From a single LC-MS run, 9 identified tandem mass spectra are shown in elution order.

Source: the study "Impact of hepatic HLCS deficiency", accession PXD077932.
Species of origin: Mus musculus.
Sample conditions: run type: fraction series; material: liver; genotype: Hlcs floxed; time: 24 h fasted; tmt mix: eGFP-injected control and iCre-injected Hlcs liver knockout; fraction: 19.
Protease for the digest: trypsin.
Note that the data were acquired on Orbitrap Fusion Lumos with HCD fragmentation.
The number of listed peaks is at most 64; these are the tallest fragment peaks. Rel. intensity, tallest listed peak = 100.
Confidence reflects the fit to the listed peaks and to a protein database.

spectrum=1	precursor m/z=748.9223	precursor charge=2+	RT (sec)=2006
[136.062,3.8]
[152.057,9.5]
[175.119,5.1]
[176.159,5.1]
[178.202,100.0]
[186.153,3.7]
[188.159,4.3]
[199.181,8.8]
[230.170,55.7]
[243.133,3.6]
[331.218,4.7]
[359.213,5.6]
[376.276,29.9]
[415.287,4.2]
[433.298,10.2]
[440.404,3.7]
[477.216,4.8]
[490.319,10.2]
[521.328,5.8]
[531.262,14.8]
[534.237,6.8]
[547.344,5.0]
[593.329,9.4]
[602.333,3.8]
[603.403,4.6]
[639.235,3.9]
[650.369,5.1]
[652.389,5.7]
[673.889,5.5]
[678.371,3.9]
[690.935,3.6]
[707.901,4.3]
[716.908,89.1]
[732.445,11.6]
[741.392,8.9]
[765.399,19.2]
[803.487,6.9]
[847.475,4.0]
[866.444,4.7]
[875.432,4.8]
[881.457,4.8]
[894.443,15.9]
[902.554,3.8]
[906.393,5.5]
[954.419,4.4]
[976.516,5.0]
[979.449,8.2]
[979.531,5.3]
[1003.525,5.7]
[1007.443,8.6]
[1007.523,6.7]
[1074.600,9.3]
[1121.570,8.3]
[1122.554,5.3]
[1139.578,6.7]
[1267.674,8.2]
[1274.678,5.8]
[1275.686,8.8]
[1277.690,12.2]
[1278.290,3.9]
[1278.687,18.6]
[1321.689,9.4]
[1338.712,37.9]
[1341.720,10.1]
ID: K(tmt)YEDEINK(tmt) [probable]; alternatively (tmt)-KYEDEINK(tmt) [outside chance]
Modifications: a TMT 6/10/11-plex tag on K1 and a TMT 6/10/11-plex tag on K8; Share of listed intensity explained: 28%
Assigned peaks, assuming the first: whole tag at 230.170 | y1 at 376.276 | y2 at 490.319 | b2 at 521.328 | y3 at 603.403 | b3 at 650.369 | y4 at 732.445 | b4 at 765.399 | y5 at 847.475 | a5 at 866.444 | b5 at 894.443 | y6 at 976.516 | a6 at 979.531 | b6 at 1007.523 | b7 at 1121.570 | y7-17 at 1122.554 | y7 at 1139.578

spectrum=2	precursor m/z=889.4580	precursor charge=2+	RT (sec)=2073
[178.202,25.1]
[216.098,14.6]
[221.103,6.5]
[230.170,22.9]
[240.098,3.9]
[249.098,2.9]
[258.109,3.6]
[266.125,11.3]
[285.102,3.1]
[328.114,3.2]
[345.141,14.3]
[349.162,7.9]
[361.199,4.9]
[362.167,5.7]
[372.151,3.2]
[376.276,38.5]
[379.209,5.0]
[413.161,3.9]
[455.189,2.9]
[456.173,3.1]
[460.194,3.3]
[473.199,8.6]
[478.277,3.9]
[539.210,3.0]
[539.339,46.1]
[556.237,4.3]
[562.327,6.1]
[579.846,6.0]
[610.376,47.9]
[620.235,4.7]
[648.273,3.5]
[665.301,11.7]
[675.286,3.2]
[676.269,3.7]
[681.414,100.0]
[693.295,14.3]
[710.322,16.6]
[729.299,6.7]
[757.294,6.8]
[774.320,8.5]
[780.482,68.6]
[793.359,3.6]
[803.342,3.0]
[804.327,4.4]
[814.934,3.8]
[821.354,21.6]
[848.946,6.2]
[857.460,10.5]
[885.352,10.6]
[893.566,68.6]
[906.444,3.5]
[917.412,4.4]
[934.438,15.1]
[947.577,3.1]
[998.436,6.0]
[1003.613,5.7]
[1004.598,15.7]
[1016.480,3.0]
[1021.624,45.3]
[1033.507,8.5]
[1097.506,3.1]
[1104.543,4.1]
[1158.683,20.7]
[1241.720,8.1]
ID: TNEQM(ox)HQLVAAYK(tmt) [secure]
Modifications: oxidation on M5 and a TMT 6/10/11-plex tag on K13; Share of listed intensity explained: 82%
Assigned peaks: b2 at 216.098 | whole tag at 230.170 | int. EQ-18 at 240.098 | int. EQ at 258.109 | int. HQ at 266.125 | int. M(ox)H at 285.102 | b3-17 at 328.114 | b3 at 345.141 | int. NEQ at 372.151 | y1 at 376.276 | int. HQL at 379.209 | int. QM(ox)H at 413.161 | b4-18 at 455.189 | b4-17 at 456.173 | b4 at 473.199 | int. HQLV at 478.277 | y2 at 539.339 | b5-64 at 556.237 | y8^2+ at 579.846 | y3 at 610.376 | b5 at 620.235 | y4 at 681.414 | b6-64 at 693.295 | a6 at 729.299 | b6 at 757.294 | y5 at 780.482 | b7-64 at 821.354 | parent-64^2+ at 857.460 | b7 at 885.352 | y6 at 893.566 | b8-64 at 934.438 | b8 at 998.436 | y7-17 at 1004.598 | y7 at 1021.624 | b9-64 at 1033.507 | b9 at 1097.506 | b10-64 at 1104.543 | y8 at 1158.683 | y9-64 at 1241.720

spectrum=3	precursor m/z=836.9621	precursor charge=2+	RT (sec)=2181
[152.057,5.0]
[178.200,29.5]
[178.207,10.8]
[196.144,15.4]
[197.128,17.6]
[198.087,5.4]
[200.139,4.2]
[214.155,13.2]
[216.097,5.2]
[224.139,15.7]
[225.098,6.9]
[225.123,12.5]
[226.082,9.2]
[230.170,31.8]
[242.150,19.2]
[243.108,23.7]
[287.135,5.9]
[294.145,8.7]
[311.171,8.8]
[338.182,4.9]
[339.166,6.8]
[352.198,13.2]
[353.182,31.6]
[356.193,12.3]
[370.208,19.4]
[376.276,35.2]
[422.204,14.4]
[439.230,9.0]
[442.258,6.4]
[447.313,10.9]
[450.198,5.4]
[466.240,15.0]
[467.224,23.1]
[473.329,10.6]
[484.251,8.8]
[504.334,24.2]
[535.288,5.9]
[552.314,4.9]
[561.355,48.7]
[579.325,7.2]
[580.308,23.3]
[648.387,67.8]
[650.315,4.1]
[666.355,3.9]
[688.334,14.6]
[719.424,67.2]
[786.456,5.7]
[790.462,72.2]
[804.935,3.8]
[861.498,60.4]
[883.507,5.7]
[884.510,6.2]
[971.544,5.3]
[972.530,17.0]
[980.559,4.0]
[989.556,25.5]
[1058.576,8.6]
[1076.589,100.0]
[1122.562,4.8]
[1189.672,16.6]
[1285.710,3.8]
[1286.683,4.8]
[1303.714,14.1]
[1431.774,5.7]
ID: QLQNISQAAASGGAK(tmt) [secure]
Modifications: a TMT 6/10/11-plex tag on K15; Share of listed intensity explained: 79%
Assigned peaks: int. SQ-18 at 198.087 | a2 at 214.155 | int. SQ at 216.097 | b2-18 at 224.139 | b2-17 at 225.123 | whole tag at 230.170 | b2 at 242.150 | int. QN at 243.108 | int. SQA at 287.135 | b3-18 at 352.198 | b3-17 at 353.182 | int. LQN at 356.193 | b3 at 370.208 | y1 at 376.276 | y2 at 447.313 | b4-18 at 466.240 | b4-17 at 467.224 | b4 at 484.251 | y3 at 504.334 | y4 at 561.355 | b5-18 at 579.325 | b5-17 at 580.308 | y5 at 648.387 | b6-18 at 666.355 | y6 at 719.424 | y7 at 790.462 | y8 at 861.498 | y9-18 at 971.544 | y9-17 at 972.530 | y9 at 989.556 | y10-18 at 1058.576 | y10 at 1076.589 | y11 at 1189.672 | y12-18 at 1285.710 | y12-17 at 1286.683 | y12 at 1303.714 | y13 at 1431.774

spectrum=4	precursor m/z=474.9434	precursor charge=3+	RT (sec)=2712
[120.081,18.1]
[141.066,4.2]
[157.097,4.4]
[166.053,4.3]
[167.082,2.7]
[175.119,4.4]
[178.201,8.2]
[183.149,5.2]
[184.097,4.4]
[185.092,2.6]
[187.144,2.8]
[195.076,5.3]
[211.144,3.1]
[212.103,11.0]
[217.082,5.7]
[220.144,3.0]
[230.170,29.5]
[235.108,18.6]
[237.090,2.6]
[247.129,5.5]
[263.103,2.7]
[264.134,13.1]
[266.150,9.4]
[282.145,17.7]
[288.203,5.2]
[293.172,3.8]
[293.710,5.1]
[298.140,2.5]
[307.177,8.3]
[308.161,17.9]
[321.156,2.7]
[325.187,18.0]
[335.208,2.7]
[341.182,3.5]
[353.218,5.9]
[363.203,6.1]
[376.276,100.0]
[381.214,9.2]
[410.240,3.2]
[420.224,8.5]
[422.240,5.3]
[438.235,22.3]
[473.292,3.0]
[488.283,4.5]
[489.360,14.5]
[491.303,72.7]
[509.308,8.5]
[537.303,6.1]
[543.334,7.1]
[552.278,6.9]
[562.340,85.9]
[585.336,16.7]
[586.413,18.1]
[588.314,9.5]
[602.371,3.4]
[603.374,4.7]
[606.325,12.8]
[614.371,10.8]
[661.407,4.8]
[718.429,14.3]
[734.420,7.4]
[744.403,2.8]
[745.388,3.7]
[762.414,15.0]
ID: NPLPPSVGVADK(tmt) [secure]
Modifications: a TMT 6/10/11-plex tag on K12; Share of listed intensity explained: 69%
Assigned peaks: int. VG at 157.097 | int. PS-18 at 167.082 | int. PL-28 at 183.149 | int. PS at 185.092 | b2-17 at 195.076 | int. PL at 211.144 | b2 at 212.103 | whole tag at 230.170 | int. PPS-18 at 264.134 | int. PPS at 282.145 | b3-18 at 307.177 | b3-17 at 308.161 | b3 at 325.187 | int. PSVG at 341.182 | y1 at 376.276 | int. PPSV at 381.214 | b4 at 422.240 | int. PPSVG at 438.235 | y2-18 at 473.292 | y2 at 491.303 | int. PPSVGV at 537.303 | y3 at 562.340 | b6-18 at 588.314 | b6 at 606.325 | y4 at 661.407 | y5 at 718.429 | a8 at 734.420 | b8-18 at 744.403 | b8-17 at 745.388 | b8 at 762.414

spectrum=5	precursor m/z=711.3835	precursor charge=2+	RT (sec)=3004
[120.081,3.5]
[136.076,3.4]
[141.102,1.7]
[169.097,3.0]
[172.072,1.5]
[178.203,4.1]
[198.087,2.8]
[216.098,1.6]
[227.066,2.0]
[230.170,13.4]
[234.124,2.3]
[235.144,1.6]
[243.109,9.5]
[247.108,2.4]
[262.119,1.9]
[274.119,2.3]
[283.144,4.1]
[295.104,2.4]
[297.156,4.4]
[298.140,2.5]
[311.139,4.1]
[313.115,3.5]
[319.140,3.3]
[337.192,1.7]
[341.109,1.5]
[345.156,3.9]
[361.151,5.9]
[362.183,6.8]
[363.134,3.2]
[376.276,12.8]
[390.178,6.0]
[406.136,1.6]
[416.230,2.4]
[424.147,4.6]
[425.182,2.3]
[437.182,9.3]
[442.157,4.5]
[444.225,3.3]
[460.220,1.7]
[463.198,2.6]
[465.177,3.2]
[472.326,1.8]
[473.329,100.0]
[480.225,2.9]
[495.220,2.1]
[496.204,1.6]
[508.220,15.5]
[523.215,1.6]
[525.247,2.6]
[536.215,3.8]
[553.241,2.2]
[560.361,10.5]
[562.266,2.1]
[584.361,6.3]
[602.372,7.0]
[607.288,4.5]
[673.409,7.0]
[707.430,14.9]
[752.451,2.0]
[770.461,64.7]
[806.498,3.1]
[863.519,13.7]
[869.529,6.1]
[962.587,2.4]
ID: AGNFYVPAEPK(tmt) [secure]
Modifications: a TMT 6/10/11-plex tag on K11; Share of listed intensity explained: 65%
Assigned peaks: Imm-F at 120.081 | Imm-Y at 136.076 | int. PA-28 at 141.102 | int. PA at 169.097 | int. GN at 172.072 | whole tag at 230.170 | int. NF-28 at 234.124 | b3 at 243.109 | int. NF at 262.119 | int. FY-28 at 283.144 | int. PAE at 298.140 | int. FY at 311.139 | int. GNF at 319.140 | a4 at 362.183 | y1 at 376.276 | b4 at 390.178 | int. NFY at 425.182 | y2 at 473.329 | a5 at 525.247 | b5-17 at 536.215 | b5 at 553.241 | y3-18 at 584.361 | y3 at 602.372 | y4 at 673.409 | y5-18 at 752.451 | y5 at 770.461 | y6 at 869.529

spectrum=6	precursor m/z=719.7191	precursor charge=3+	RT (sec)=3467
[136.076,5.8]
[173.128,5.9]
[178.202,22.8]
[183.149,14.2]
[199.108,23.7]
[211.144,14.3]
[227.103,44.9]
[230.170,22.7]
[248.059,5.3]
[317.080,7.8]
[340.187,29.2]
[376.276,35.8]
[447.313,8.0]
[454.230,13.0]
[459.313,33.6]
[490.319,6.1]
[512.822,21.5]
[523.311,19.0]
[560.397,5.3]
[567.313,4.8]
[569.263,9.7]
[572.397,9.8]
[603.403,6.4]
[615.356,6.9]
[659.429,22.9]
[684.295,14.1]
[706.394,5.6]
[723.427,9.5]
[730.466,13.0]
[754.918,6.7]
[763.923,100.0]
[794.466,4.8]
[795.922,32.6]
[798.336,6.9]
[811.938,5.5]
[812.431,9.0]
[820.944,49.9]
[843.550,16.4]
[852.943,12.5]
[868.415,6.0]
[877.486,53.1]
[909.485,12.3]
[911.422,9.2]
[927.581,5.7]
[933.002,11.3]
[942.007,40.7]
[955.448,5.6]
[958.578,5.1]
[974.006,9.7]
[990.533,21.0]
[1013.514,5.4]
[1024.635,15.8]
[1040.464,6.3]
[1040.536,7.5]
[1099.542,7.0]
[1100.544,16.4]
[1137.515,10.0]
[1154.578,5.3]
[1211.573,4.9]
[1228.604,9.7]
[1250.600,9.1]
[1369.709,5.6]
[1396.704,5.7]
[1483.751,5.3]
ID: LPELNPAERDDLASIM(ox)K(tmt) [secure]
Modifications: oxidation on M16 and a TMT 6/10/11-plex tag on K17; Share of listed intensity explained: 61%
Assigned peaks: a2 at 183.149 | b2 at 211.144 | whole tag at 230.170 | b3 at 340.187 | y1 at 376.276 | int. PELN at 454.230 | y2-64 at 459.313 | y2 at 523.311 | b5 at 567.313 | y3-64 at 572.397 | y4-64 at 659.429 | int. PAERDD at 684.295 | y4 at 723.427 | y5-64 at 730.466 | y12-64^2+ at 763.923 | y5 at 794.466 | y12^2+ at 795.922 | y13-64^2+ at 820.944 | y6-64 at 843.550 | y13^2+ at 852.943 | y14-64^2+ at 877.486 | y14^2+ at 909.485 | y15-64^2+ at 942.007 | y7-64 at 958.578 | y15^2+ at 974.006 | b11 at 1250.600

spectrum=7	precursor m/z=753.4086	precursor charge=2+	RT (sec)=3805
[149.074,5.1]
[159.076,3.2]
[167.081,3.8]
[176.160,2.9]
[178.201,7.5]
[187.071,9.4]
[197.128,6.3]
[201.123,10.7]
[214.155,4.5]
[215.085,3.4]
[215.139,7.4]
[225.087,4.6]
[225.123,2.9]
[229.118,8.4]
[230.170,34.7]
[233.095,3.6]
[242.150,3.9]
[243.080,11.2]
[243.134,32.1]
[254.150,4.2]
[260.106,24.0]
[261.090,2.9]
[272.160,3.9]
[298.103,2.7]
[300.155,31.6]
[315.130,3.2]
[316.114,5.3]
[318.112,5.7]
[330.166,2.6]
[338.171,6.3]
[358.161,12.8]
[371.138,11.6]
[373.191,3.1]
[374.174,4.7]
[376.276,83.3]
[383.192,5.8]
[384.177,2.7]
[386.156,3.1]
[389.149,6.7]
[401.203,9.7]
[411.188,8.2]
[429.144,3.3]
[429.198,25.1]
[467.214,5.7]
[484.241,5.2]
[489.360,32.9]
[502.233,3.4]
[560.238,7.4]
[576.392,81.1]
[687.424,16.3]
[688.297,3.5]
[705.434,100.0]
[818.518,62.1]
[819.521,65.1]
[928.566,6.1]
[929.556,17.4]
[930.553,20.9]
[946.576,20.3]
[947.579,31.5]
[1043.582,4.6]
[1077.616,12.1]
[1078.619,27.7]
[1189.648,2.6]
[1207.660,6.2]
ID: ADLEMQIESLK(tmt) [secure]
Modifications: a TMT 6/10/11-plex tag on K11; Share of listed intensity explained: 81%
Assigned peaks: a2 at 159.076 | b2 at 187.071 | int. SL at 201.123 | int. QI-28 at 214.155 | int. LE-28 at 215.139 | int. LE-18 at 225.123 | int. DL at 229.118 | whole tag at 230.170 | int. EM-28 at 233.095 | int. QI at 242.150 | int. EM-18 at 243.080 | int. LE at 243.134 | int. MQ at 260.106 | int. EM at 261.090 | a3 at 272.160 | b3 at 300.155 | int. IES at 330.166 | int. DLE at 358.161 | int. EMQ-18 at 371.138 | int. MQI at 373.191 | int. LEM at 374.174 | y1 at 376.276 | int. EMQ at 389.149 | a4 at 401.203 | b4-18 at 411.188 | b4 at 429.198 | y2 at 489.360 | int. LEMQ at 502.233 | b5 at 560.238 | y3 at 576.392 | y4-18 at 687.424 | b6 at 688.297 | y4 at 705.434 | y5 at 818.518 | y5 13C at 819.521 | y6-18 at 928.566 | y6-17 at 929.556 | y6 at 946.576 | y7 at 1077.616

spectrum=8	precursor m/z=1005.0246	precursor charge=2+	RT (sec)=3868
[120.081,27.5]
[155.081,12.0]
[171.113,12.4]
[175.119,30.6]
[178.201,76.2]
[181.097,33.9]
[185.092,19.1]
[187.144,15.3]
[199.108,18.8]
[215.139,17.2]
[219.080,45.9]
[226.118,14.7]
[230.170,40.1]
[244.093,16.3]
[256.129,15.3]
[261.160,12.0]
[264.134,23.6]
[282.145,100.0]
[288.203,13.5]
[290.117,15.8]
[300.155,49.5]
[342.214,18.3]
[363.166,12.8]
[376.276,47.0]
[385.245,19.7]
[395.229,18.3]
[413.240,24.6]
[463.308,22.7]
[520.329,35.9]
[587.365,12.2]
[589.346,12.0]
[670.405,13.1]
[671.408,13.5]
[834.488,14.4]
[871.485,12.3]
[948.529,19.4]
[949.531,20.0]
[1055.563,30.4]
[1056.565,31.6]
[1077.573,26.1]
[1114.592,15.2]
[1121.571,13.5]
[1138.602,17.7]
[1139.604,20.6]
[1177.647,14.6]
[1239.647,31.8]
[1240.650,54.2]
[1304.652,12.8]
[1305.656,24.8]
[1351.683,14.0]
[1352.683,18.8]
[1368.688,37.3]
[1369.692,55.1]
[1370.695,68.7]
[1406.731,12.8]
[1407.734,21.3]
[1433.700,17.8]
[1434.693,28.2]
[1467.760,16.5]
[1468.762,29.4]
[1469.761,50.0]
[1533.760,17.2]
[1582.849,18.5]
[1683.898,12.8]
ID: GADFLVTEVENGGSLGSK(tmt) [probable]
Modifications: a TMT 6/10/11-plex tag on K18; Share of listed intensity explained: 19%
Assigned peaks: Imm-F at 120.081 | whole tag at 230.170 | b3 at 244.093 | y1 at 376.276 | y2 at 463.308 | y3 at 520.329 | y7 at 834.488 | y8 at 948.529 | y8 13C at 949.531 | y9 at 1077.573 | y12 at 1406.731 | y12 13C at 1407.734

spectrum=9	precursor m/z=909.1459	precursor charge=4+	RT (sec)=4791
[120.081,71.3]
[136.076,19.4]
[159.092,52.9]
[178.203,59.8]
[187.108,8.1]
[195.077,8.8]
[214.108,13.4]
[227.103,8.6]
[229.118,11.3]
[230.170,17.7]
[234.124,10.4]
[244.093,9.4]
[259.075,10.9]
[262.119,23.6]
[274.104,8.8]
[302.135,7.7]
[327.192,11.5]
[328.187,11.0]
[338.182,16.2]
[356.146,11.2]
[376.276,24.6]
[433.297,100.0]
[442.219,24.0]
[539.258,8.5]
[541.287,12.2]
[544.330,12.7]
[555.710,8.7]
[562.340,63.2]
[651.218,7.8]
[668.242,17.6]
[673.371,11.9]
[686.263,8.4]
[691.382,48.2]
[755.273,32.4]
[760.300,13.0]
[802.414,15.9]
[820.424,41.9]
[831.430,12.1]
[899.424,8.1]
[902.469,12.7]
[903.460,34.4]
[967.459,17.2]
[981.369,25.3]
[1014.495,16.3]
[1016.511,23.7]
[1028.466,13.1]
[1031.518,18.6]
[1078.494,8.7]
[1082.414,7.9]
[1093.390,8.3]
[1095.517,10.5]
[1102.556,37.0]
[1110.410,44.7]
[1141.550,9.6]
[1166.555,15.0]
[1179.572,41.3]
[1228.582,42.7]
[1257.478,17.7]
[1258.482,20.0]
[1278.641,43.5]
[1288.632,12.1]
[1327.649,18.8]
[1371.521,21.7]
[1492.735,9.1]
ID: WNDHDSPEEFNFASDVLDYWAQM(ox)EEEGK(tmt) [secure]
Modifications: oxidation on M23 and a TMT 6/10/11-plex tag on K28; Share of listed intensity explained: 69%
Assigned peaks: Imm-F at 120.081 | Imm-Y at 136.076 | Imm-W at 159.092 | int. PE at 227.103 | int. LD at 229.118 | whole tag at 230.170 | int. FN-28 at 234.124 | int. FN at 262.119 | int. ASD at 274.104 | int. SDV at 302.135 | int. DVL at 328.187 | int. PEE at 356.146 | y1 at 376.276 | y2 at 433.297 | y7-18^2+ at 539.258 | y3-18 at 544.330 | b9^2+ at 555.710 | y3 at 562.340 | b5-17 at 651.218 | b5 at 668.242 | y4-18 at 673.371 | b11^2+ at 686.263 | y4 at 691.382 | b6 at 755.273 | y5-18 at 802.414 | y5 at 820.424 | y6-64 at 903.460 | y6 at 967.459 | b8 at 981.369 | y7-64 at 1031.518 | y7-17 at 1078.494 | a9 at 1082.414 | b9-17 at 1093.390 | y7 at 1095.517 | y8-64 at 1102.556 | b9 at 1110.410 | y8 at 1166.555 | b10 at 1257.478 | b10 13C at 1258.482 | y9-64 at 1288.632 | b11 at 1371.521